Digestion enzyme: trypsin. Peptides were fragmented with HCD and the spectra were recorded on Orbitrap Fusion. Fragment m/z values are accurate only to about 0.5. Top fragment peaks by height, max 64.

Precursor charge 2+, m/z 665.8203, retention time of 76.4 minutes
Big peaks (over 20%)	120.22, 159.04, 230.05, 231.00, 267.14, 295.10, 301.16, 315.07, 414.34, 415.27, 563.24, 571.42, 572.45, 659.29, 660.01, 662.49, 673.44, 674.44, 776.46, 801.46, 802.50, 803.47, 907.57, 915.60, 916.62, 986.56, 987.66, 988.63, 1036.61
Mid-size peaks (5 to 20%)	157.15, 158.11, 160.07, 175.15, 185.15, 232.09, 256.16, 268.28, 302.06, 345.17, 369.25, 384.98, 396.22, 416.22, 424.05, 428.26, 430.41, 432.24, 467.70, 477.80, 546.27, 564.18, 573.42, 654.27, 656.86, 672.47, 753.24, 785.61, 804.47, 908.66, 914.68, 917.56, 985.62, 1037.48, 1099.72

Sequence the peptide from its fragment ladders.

The precursor is at m/z 665.8203, its charge is 2+, and its neutral mass is 1329.626 Da.

y series, reading in from the C-terminus, initial value water plus a proton (19.018):
y1 175.15: +156.13 = R
y 432.24: +257.09 = a gap that fits A + W, or C(+57.02) + P, or E + K/Q, or R + T (order open)
y 563.24: +131.00 = M
y 662.49: +99.25 = V
y 776.46: +113.97 = N
y 907.57: +131.11 = M
y 1036.61: +129.04 = E
MH+ minus the last y ion: 294.02 = a gap that fits F + F, or F + M(+15.99), or M + Y, or M(+15.99) + M(+15.99) (order open)

From the N-terminus, the b series, with one proton (1.007) as its origin:
b2 295.10: +294.09 = a gap that fits F + F, or F + M(+15.99), or M + Y, or M(+15.99) + M(+15.99) (order open)
b 986.56: +691.46 = an open gap
Interval from the last b ion to the full peptide (MH+ less H2O): 326.06 = a mass that would fit Y + Y

b 986.56 plus y 432.24 differs from the neutral mass plus two protons by 87.16 = S
b 986.56 plus y 175.15 differs from the neutral mass plus two protons by 169.93 = a gap that fits A + V, or G + L/I (order open)

Reading, N- to C-terminus: [294.09 Da]EMNVMS[169.93 Da]R (unresolved stretches are given as masses).

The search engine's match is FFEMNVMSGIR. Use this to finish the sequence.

- FF: calculated 294.137, observed 294.09
- GI: calculated 170.106, observed 169.93
Whole peptide: calculated 1329.621 Da, measured 1329.626.

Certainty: firm
Marked peaks: y1 (175.15) | y4 (432.24) | y5 (563.24) | y6 (662.49) | y7 (776.46) | y8 (907.57) | y9 (1036.61) | b2 (295.10) | b8 (986.56) | y1-H2O (157.15) | y4-H2O (414.34) | a2 (267.14) | a3 (396.22) | precursor-H2O++ (656.86) | y5 isotope (564.18) | y8 isotope (908.66) | b8 isotope (987.66) | y9 isotope (1037.48)